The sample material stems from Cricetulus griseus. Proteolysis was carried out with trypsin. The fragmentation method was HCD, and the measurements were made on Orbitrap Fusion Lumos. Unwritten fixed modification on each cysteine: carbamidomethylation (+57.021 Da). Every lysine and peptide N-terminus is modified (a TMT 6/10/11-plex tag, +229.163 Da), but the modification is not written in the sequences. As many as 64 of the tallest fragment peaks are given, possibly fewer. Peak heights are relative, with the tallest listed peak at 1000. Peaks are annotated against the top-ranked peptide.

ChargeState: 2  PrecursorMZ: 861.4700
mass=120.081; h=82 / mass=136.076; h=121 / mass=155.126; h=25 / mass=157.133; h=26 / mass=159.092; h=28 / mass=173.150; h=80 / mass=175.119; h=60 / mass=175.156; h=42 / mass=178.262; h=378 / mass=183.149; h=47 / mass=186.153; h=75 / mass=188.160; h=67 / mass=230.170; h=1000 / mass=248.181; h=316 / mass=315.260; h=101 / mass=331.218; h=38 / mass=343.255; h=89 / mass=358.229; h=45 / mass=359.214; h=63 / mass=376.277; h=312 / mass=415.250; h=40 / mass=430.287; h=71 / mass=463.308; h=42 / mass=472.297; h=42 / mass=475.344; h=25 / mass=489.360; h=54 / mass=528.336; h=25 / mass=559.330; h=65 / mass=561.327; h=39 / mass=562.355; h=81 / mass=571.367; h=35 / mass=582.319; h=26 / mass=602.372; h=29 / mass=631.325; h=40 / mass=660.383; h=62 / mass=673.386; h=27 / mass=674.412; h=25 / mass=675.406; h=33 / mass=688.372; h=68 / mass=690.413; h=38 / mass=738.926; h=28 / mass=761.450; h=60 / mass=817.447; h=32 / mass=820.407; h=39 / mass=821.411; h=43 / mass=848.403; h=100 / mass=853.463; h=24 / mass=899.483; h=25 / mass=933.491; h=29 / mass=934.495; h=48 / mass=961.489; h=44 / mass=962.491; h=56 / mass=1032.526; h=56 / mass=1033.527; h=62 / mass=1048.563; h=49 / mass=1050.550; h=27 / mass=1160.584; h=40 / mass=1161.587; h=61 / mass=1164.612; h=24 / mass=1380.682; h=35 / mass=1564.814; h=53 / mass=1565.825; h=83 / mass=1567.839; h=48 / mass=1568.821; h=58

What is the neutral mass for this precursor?
Neutral mass = 2 × (m/z − 1.00728) = 1720.925 Da.

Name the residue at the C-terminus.
Lysine (K)

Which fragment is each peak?
376.277 = y1 +K | 562.355 = y2 +W | 690.413 = y3 +Q | 761.450 = y4 +A | 343.255 = b1 +I | 430.287 = b2 +S | 559.330 = b3 +E | 688.372 = b4 +E | 848.403 = b5 +C | 961.489 = b6 +I | 1032.526 = b7 +A | 1160.584 = b8 +Q | 673.386 = y3-NH3 | 315.260 = a1 | 820.407 = a5 | 933.491 = a6 | 159.092 = immonium W | 230.170 = intact tag | 1033.527 = b7 13C

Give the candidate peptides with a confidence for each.
ISEECIAQWK
Confidence in the match: very high, 99%

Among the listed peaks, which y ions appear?
y1, y2, y3 and y4.